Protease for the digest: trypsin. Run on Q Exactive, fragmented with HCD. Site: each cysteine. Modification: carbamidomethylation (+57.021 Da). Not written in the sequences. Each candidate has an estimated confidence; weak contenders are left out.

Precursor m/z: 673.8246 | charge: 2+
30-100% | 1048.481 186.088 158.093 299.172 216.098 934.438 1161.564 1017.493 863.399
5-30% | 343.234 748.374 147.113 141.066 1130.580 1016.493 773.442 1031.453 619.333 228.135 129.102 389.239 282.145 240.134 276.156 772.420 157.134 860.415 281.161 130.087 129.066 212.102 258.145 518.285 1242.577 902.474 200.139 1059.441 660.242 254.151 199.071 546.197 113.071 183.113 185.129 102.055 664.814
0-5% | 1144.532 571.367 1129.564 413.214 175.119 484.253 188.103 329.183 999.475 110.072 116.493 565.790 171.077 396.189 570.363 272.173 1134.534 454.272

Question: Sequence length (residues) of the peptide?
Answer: The peptide is 12 residues long.

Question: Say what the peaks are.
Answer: immonium E 102.055, y1-H2O 129.102, y1-NH3 130.087, y1 147.113, internal-AL-CO 157.134, a2 158.093, internal-AL 185.129, b2 186.088, internal-LN-CO 200.139, internal-LN 228.135, y2-H2O 258.145, y2 276.156, b3-H2O 281.161, b3-NH3 282.145, b3 299.172, y3 389.239, b4-NH3 396.189, b4 413.214, b5 484.253, y4 518.285, y5 619.333, y6 748.374, y7 863.399, y8 934.438, y9-NH3 1031.453, y9 1048.481, y10-NH3 1144.532, y10 1161.564

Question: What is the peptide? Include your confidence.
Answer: NALNADETEIEK
Certainty: confident, 99%

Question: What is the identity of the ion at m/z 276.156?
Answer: That's y2 at m/z 276.156, in other words the last 2 residues (EK), charge 1+.